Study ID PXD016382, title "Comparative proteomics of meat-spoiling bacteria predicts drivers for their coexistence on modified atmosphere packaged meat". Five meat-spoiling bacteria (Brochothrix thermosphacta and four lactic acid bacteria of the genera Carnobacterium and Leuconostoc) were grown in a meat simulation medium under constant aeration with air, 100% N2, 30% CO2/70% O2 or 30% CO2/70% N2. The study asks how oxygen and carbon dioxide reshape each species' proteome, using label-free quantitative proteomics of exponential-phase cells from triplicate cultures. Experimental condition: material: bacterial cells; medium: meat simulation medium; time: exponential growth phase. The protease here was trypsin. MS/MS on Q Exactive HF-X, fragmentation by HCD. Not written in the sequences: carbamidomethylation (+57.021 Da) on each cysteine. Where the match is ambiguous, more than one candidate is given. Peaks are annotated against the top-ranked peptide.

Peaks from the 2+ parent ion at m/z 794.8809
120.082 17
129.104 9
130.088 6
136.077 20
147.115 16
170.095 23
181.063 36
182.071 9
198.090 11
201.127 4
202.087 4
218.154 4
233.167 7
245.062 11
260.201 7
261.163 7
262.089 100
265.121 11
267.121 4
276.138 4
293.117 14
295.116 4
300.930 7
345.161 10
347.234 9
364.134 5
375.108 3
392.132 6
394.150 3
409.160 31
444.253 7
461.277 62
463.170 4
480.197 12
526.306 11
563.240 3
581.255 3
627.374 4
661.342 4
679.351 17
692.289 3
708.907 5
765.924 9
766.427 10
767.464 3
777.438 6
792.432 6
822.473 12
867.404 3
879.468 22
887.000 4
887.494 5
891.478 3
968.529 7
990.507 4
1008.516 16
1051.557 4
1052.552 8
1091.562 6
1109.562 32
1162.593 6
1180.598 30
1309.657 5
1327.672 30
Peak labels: 147.115 y1 | 260.201 y2 | 347.234 y3 | 461.277 y4 | 679.351 y5 | 792.432 y6 | 879.468 y7 | 1008.516 y8 | 1109.562 y9 | 1180.598 y10 | 1327.672 y11 | 262.089 b2 | 409.160 b3 | 480.197 b4 | 129.104 y1-H2O | 130.088 y1-NH3 | 444.253 y4-NH3 | 661.342 y5-H2O | 990.507 y8-H2O | 1162.593 y10-H2O | 1309.657 y11-H2O | 198.090 b2-CH4SO | 245.062 b2-NH3 | 345.161 b3-CH4SO | 392.132 b3-NH3 | 463.170 b4-NH3 | 563.240 b5-H2O | 201.127 internal SI | 202.087 internal NS | 267.121 internal M(+15.99)F-CO | 295.116 internal M(+15.99)F | 120.082 imm. F
Candidate sequences:
1. NM(+15.99)FATESIW(+31.99)NSIK (prob. 0.90)
Modifications: oxidation on M2 and dioxidation on W9
Matched intensity: 66%
Bonds covered: 11 of 12
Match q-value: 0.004
Precursor neutral mass: 1587.747 Da